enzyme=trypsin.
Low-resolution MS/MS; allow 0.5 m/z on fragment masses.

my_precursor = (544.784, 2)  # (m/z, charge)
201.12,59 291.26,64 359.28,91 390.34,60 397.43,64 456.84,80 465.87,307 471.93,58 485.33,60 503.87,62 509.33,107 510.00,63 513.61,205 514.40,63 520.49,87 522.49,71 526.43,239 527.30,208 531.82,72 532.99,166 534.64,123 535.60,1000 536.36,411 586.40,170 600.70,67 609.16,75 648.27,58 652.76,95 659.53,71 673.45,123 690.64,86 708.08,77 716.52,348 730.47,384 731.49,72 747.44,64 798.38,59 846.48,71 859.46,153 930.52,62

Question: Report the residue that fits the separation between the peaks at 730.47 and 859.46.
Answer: The residue mass of glutamate (E) is 129.04, which matches the gap of 128.99.

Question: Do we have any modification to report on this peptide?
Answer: No, none.

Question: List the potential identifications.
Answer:
1. ASAEGSPVVGSK, firm

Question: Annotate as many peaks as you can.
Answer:
- y3, 291.26
- b4, 359.28
- y4, 390.34
- y10-H2O++, 456.84
- y10++, 465.87
- b6-H2O, 485.33
- y11++, 509.33
- precursor-H2O++, 535.60
- y6, 586.40
- y7, 673.45
- y8, 730.47
- y8 isotope, 731.49
- b9, 798.38
- y9, 859.46
- y10, 930.52

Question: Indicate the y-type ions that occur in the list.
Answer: y3, y4, y6, y7, y8, y9, y10 and y11.

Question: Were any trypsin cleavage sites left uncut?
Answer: No site was missed.

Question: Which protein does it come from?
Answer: Protein transport protein Sec31A (A0A8W8L6S0), residues 537 to 548 (not unique: other genes encoding it, 4).

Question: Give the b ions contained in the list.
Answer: b4 and b9.